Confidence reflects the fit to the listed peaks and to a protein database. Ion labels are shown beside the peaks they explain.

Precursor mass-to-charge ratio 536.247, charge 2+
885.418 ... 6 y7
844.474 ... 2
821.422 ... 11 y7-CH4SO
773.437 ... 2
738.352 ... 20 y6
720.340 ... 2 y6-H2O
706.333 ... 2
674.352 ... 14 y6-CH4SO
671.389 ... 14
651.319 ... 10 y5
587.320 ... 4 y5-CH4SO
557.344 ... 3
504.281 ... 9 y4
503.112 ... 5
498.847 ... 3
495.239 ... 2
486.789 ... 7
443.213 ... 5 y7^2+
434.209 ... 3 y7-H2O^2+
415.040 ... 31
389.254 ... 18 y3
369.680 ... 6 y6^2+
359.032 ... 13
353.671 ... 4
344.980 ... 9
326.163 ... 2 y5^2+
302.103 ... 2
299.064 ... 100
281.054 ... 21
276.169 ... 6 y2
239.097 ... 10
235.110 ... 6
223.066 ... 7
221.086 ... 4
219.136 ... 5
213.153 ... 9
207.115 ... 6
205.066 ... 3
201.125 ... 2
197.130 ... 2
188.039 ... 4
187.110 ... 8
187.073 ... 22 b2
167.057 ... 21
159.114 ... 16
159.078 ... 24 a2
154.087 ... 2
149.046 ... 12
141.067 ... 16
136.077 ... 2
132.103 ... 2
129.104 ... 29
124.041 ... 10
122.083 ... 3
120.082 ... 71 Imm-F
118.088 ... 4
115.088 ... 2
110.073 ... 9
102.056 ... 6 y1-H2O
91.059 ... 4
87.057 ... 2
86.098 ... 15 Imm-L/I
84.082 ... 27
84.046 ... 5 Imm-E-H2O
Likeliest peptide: GEFSM[+15.9949]DLRT
Confidence: confident
Modifications: oxidation on M5
Theoretical neutral mass: 1070.4703 Da
Bond coverage: 6 of 8
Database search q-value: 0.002
Protein: Profilin-1 (PFN1, P07737)
Organism: Homo sapiens
Precursor neutral mass: 1070.479 Da

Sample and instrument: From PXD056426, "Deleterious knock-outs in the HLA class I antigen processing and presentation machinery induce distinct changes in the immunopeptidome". Species of origin: Homo sapiens. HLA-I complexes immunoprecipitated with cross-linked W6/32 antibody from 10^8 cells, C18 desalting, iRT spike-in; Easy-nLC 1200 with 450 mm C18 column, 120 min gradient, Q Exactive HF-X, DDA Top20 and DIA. Experimental condition: strain: HAP1; material: cultured cells; extract: HLA class I immunopeptides (W6/32 immunoprecipitation). No protease digestion was performed before the peptides were measured. The experiment used HCD for fragmentation.